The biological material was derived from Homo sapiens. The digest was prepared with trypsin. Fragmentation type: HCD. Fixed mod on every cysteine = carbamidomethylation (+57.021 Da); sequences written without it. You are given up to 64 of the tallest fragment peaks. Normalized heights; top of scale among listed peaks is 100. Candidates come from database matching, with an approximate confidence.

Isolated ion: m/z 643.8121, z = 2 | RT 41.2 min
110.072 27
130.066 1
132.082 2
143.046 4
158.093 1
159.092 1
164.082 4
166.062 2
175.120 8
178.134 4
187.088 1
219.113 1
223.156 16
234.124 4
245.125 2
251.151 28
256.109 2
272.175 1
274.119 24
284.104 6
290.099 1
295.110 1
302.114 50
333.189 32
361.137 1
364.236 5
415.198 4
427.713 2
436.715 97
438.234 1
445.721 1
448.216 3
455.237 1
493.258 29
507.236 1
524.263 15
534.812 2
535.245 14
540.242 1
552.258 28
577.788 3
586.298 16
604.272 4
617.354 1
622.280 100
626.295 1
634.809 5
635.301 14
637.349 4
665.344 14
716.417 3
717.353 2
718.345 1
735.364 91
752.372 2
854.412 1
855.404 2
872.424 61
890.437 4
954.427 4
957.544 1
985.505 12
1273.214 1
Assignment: N(deam)WLHISSDASR [99%]
Elemental formula: C55H83N17O19
Precursor error: +3.5 ppm
Cleavages seen: 9 of 10
Explained peaks: 110.072 -> H immonium; 158.093 -> y1-NH3; 159.092 -> W immonium; 175.120 -> y1; 223.156 -> internal-LH-CO; 245.125 -> y2-NH3; 251.151 -> internal-LH; 274.119 -> a2; 284.104 -> b2-H2O; 290.099 -> internal-SSD; 302.114 -> b2; 333.189 -> y3; 361.137 -> internal-SSDA; 364.236 -> internal-LHI; 415.198 -> b3; 427.713 -> y8-H2O^2+; 436.715 -> y8^2+; 448.216 -> y4; 493.258 -> y9^2+; 524.263 -> a4; 535.245 -> y5; 552.258 -> b4; 577.788 -> y10-NH3^2+; 586.298 -> y10^2+; 604.272 -> y6-H2O; 622.280 -> y6; 634.809 -> parent-H2O^2+; 635.301 -> parent-NH3^2+; 637.349 -> a5; 665.344 -> b5; 717.353 -> y7-H2O; 735.364 -> y7; 752.372 -> b6; 854.412 -> y8-H2O; 855.404 -> y8-NH3; 872.424 -> y8; 954.427 -> b8; 985.505 -> y9